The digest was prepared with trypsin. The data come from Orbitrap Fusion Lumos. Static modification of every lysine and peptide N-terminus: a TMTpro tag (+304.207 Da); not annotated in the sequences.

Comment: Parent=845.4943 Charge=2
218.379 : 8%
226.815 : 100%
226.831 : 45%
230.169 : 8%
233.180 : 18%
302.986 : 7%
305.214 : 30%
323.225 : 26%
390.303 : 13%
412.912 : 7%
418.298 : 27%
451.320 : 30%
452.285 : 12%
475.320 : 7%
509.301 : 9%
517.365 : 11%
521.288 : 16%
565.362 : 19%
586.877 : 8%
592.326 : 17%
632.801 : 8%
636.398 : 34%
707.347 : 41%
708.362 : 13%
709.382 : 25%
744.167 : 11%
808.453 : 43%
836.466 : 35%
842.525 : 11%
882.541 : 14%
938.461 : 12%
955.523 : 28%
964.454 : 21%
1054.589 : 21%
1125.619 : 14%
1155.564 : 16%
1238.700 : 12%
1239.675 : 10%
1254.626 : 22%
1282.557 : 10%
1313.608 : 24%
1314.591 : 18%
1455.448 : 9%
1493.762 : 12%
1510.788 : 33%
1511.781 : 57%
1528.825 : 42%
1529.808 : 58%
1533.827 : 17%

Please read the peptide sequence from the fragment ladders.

Precursor m/z 845.4943, charge 2+, neutral mass 1688.974 Da.

The y series goes from the C-terminus, and its starting value is water plus a proton (19.018):
y1 451.320: +432.302 = K(+304.21)
y2 565.362: +114.042 = N
y3 636.398: +71.036 = A
y5 882.541: +246.143 = a gap that fits F + V (order open)
y ion 1238.700: +356.159 = a stretch of undetermined residues
From: last y ion; to: whole peptide (MH+); difference: 451.28 = F with the terminal +304.21

The b ladder begins at 1.007 (a proton) and is read from the N-terminus:
b1 452.285: +451.278 = F with the terminal +304.21
b2 509.301: +57.016 = G
b4 709.382: +200.081 = a gap that fits A + E, or C + P (order open)
b5 808.453: +99.071 = V
b6 955.523: +147.070 = F
b7 1054.589: +99.066 = V
b8 1125.619: +71.030 = A
b9 1239.675: +114.056 = N
Subtracting water and the last b ion from MH+: 432.30 = K(+304.21)

So far the sequence reads FG[200.081 Da]VFVANK, with masses in place of the unread parts.

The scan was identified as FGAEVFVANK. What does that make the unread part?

AE weighs 200.080, for the gap of 200.081.
Total: 1688.975 Da calculated, 1688.974 Da from the precursor.

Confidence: near certain, 99%
Identified fragments: whole tag at 305.214; y1 at 451.320; b1 at 452.285; b2 at 509.301; y2 at 565.362; y3 at 636.398; b4 at 709.382; b5 at 808.453; y5 at 882.541; b6 at 955.523; b7 at 1054.589; b8 at 1125.619; y9 at 1238.700; b9 at 1239.675